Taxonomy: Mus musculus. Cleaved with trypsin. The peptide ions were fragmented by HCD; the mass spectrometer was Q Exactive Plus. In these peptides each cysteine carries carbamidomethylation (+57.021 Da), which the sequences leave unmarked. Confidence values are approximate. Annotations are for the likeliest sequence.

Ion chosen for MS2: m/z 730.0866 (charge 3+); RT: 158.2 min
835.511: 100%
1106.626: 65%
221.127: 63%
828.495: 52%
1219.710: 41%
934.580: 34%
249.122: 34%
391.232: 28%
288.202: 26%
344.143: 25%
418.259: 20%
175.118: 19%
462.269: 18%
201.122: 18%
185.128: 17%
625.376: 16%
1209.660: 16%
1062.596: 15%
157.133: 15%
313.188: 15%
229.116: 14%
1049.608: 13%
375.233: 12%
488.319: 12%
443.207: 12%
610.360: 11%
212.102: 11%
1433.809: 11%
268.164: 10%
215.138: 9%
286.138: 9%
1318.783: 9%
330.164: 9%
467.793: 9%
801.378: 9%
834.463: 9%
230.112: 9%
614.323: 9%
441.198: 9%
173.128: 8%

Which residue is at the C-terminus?
Arginine [R].

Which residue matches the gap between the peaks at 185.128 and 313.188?
Gap of 128.060 observed, consistent with residue mass 128.059 for glutamine (Q).

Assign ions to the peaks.
175.118 y1, 288.202 y2, 375.233 y3, 488.319 y4, 625.376 y5, 835.511 y7, 418.259 y7^2, 934.580 y8, 467.793 y8^2, 1049.608 y9, 1106.626 y10, 1219.710 y11, 610.360 y11^2, 1318.783 y12, 1433.809 y13, 185.128 b2, 313.188 b3, 157.133 a2, 173.128 int. LS-CO, 201.122 int. LS, 212.102 int. QT-H2O, 215.138 int. TL, 229.116 int. LD, 230.112 int. QT, 286.138 int. LGD, 330.164 int. TLD, 344.143 int. DLD

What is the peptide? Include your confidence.
LAQTLDLDVLGDVPLHLSIR (99%)
Probably mixed in: TFFSFPAVVAPFK [z=2] - 249.122 b2, 391.232 y3, 462.269 y4, 828.495 y8, 1062.596 y10, 1209.660 y11